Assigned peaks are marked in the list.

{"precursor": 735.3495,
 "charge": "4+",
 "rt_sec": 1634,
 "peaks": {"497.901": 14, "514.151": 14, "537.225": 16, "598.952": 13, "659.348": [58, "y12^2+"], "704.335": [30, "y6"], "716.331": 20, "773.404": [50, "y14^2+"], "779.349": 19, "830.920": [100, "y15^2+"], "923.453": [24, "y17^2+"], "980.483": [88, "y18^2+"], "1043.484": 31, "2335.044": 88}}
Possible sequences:
1. AM[Oxidation]KDAIEGM[Oxidation]NGQDLDGRSITVNEAQSR (about even, 60%)
Neutral mass: 2937.369 Da

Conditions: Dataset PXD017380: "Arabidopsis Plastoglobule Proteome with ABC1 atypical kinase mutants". The sample was sourced from Arabidopsis thaliana. Experimental condition: strain: Col-0; time: 2.5 weeks growth; medium: soil, 16 hour photoperiod. The proteins underwent trypsin digestion. Analysis was carried out on Q Exactive.